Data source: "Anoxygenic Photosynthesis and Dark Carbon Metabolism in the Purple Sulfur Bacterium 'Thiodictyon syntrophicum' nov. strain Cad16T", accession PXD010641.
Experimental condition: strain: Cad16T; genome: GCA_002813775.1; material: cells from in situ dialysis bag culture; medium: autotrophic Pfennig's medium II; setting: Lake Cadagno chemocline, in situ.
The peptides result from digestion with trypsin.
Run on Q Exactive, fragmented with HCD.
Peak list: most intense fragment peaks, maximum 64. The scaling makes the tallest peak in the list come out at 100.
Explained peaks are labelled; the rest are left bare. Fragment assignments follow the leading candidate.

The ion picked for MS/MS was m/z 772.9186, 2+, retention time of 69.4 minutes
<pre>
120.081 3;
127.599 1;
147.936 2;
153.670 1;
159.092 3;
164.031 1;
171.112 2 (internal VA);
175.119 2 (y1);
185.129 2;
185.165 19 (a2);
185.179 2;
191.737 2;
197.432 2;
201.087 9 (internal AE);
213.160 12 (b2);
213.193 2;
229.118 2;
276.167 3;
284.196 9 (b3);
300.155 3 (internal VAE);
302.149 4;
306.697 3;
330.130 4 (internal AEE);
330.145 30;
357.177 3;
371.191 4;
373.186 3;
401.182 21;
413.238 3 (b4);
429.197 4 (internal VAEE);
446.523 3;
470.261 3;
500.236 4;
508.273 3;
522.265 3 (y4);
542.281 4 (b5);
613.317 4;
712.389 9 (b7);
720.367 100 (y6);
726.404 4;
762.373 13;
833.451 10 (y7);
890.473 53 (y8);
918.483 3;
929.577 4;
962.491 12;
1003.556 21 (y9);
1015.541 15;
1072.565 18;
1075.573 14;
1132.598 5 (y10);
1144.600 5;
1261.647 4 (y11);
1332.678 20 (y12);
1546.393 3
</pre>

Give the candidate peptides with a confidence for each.
LVAEELGIPTSPYR
Match confidence: firm

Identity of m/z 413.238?
The signal at m/z 413.238 is annotated b4: the first 4 residues (LVAE), charge 1+.

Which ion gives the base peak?
For m/z 720.367, the assignment is y6: the last 6 residues (PTSPYR), charge 1+.

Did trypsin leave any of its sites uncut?
No.

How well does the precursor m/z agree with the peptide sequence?
Using the theoretical m/z of 772.9196, one obtains an error of -1.3 ppm.